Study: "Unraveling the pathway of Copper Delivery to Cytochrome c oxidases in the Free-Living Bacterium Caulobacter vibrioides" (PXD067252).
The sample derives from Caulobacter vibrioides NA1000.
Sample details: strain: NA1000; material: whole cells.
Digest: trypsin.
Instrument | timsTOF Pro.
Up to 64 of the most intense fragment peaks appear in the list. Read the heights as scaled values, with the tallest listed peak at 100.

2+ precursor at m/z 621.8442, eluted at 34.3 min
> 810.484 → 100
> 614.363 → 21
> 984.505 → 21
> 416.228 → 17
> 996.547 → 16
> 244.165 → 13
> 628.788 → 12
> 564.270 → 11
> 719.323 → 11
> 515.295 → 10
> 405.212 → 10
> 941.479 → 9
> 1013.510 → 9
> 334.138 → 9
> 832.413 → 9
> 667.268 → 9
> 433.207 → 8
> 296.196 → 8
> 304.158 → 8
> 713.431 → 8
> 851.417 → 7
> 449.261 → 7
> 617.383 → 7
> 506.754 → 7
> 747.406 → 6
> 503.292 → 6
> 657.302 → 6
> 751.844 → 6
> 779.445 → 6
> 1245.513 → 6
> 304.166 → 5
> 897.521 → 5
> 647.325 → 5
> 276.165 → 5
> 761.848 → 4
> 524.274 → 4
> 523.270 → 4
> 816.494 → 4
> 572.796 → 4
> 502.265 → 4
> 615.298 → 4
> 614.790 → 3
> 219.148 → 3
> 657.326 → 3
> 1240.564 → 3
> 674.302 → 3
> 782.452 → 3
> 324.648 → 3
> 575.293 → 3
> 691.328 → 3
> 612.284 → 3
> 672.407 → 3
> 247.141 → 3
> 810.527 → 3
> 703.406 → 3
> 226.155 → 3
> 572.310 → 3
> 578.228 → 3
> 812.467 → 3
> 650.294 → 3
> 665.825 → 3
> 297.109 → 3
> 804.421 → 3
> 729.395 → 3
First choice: VFGEPVVVPSGR
Certainty: 0.99
Also possible: -
Modifications: none
Formula: C57H91N15O16
Error: -2.4 ppm
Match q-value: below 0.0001
Protein's organism: Caulobacter vibrioides
Marked peaks: 219.148 is a2 | 247.141 is b2 | 296.196 is int. PVV | 304.166 is b3 | 334.138 is int. FGE | 405.212 is a4 | 416.228 is y4 | 433.207 is b4 | 515.295 is y5 | 572.310 is y11^2+ | 614.363 is y6 | 713.431 is y7 | 810.484 is y8 | 996.547 is y10